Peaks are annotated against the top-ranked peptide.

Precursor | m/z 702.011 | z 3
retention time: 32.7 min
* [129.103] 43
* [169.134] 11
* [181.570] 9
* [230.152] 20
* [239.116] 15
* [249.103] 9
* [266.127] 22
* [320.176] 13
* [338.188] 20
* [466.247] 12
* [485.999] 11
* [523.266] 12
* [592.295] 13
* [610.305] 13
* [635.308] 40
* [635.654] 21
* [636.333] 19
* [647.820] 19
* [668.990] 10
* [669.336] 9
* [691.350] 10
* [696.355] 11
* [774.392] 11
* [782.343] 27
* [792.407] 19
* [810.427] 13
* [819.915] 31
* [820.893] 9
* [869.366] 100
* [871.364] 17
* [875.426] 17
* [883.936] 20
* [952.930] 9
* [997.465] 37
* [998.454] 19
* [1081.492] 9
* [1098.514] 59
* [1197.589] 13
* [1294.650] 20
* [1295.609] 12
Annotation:
mz,ion
782.34,y6
869.37,y7 +S
997.47,y8 +K
1098.51,y9 +T
1197.59,y10 +V
1294.65,y11 +P
647.82,y11++
691.35,y12++ +S
819.92,y15++ +GLS
883.94,y16++ +Q
338.19,b3 +VTH
466.25,b4 +Q
523.27,b5 +G
810.43,b8 +LSS
792.41,b15++
1081.49,y9-NH3
875.43,y16-NH3++
320.18,b3-H2O
696.36,precursor-NH3+++
230.15,int TK
239.12,int TH
266.13,int HQ
Potential peptides: {"VTHQGLSSPVTKSFNRGEC[Carbamidomethyl]": "very high"}
Mods: carbamidomethylation on C19 | Elemental formula: C88H142N28O30S | Calculated monoisotopic mass: 2103.0167 Da | Intensity explained: 64% | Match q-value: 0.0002 | Residues whose order the peaks leave open: V1-H3, L6-S7, F14-N15, R16-C19

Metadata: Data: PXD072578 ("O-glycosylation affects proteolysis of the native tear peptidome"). Sample species: Homo sapiens. The sample: material: tear fluid; extract: endogenous peptides (10 kDa filtrate). Enzyme: none (no digestion step). These are HCD spectra acquired on Orbitrap Eclipse.